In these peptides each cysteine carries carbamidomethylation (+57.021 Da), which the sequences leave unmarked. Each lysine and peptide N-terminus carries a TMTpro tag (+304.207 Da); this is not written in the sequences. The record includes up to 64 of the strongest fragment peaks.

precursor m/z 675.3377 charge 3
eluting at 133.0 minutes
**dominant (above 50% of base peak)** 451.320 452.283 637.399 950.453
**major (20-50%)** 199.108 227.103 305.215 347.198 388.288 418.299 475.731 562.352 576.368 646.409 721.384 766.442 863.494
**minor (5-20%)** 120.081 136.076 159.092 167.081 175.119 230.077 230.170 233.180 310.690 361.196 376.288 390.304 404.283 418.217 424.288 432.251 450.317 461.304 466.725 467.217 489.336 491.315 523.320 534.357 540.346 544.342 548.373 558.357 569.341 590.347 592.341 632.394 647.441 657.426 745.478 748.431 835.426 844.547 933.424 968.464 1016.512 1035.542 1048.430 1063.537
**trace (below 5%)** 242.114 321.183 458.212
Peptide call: FAS(ph)ENDLPEWK 0.99
Calculated mass: 2022.9949 Da | Precursor mass error: -1.8 ppm | Explained intensity: 56% | Cleavages seen: 7 of 10 | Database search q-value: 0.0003 | Protein's organism: Homo sapiens | Residues the ladder does not order: S3-D6
Peak assignments:
m/z 451.320: y1
m/z 637.399: y2
m/z 766.442: y3
m/z 863.494: y4
m/z 432.251: y4(2+)
m/z 452.283: b1
m/z 523.320: b2
m/z 1048.430: b6
m/z 310.690: y2-NH3(2+)
m/z 748.431: y3-H2O
m/z 592.341: b3-H3PO4
m/z 721.384: b4-H3PO4
m/z 835.426: b5-H3PO4
m/z 950.453: b6-H3PO4
m/z 1063.537: b7-H3PO4
m/z 424.288: a1
m/z 199.108: int. PE-CO
m/z 227.103: int. PE
m/z 230.077: int. ND
m/z 120.081: Imm-F
m/z 159.092: Imm-W
m/z 305.215: intact tag

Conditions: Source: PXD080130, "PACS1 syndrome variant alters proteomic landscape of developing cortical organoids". The sample originates from Homo sapiens. Proteolysis: trypsin. Recorded with HCD fragmentation (instrument: Orbitrap Fusion Lumos).